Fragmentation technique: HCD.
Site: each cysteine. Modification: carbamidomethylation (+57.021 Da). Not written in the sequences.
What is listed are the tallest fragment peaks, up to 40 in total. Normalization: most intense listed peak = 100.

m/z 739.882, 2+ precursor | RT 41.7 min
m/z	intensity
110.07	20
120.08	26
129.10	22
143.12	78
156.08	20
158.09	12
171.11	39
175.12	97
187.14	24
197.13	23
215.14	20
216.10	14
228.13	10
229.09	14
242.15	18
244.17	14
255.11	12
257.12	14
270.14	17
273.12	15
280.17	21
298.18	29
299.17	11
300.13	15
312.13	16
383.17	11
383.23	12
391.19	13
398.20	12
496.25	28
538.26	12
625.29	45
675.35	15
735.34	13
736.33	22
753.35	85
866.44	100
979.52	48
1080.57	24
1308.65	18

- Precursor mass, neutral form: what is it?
  1477.749 Da, which is the difference m/z − 1.00728 multiplied by 2.

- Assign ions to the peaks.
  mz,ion
120.08,immonium F
143.12,a2
158.09,y1-17
171.11,b2
175.12,y1
187.14,int TL-28
197.13,int TL-18
215.14,int TL
216.10,int NT
228.13,b3
229.09,int GGN
242.15,int IQ
273.12,y2-17
300.13,int AGGN
391.19,y3
538.26,y4
625.29,y5
735.34,y6-18
736.33,y6-17
753.35,y6
866.44,y7
979.52,y8
1080.57,y9
1308.65,y12

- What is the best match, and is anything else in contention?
  VAGGNTLIQSFTDR
Confidence in the match: very high, 99%
Close rivals: none

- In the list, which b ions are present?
  b2 and b3.

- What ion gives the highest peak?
  The ion observed at m/z 866.44 is y7. It represents the last 7 residues (IQSFTDR), charge 1+.

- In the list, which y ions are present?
  y1, y3, y4, y5, y6, y7, y8, y9 and y12.